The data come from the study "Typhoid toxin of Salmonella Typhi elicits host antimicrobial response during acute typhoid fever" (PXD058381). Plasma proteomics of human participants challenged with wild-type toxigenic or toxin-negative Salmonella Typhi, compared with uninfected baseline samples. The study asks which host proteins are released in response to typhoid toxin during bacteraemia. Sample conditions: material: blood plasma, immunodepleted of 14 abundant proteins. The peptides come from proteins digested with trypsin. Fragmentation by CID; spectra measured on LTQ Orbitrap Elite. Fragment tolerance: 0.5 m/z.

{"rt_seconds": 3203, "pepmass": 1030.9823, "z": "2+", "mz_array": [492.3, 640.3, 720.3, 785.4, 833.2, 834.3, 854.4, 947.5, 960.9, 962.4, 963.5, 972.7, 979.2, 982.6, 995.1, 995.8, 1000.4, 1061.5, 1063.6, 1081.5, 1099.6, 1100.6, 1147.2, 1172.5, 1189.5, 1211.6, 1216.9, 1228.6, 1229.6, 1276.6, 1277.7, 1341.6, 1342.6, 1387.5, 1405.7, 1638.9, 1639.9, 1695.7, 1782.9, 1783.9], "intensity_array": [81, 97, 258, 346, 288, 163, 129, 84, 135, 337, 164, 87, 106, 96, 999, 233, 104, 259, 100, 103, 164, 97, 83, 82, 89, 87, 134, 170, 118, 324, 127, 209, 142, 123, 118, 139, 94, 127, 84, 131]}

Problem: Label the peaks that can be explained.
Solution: 720.3 [y6] | 833.2 [y7 +L] | 962.4 [y8 +E] | 1061.5 [y9 +V] | 1189.5 [y10 +Q] | 1276.6 [y11 +S] | 1638.9 [y14 +SFQ] | 1695.7 [y15 +G] | 1782.9 [y16 +S] | 785.4 [b7] | 1000.4 [b9 +SQ] | 1099.6 [b10 +V] | 1228.6 [b11 +E] | 1341.6 [b12 +L] | 1172.5 [y10-NH3] | 1387.5 [y12-NH3] | 492.3 [b5-H2O] | 854.4 [b8-H2O] | 1081.5 [b10-H2O] | 834.3 [y7+i] | 963.5 [y8+i] | 1100.6 [b10+i] | 1229.6 [b11+i] | 1277.7 [y11+i] | 1342.6 [b12+i] | 1639.9 [y14+i]

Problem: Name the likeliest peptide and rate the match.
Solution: (+27.99)-IHSGSFQSQVELSNDQEK
ID confidence: fairly high, 85%

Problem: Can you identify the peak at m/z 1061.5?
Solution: The peak at m/z 1061.5 is y9: the last 9 residues (VELSNDQEK), charge 1+.

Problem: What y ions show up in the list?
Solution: y6, y7, y8, y9, y10, y11, y14, y15 and y16.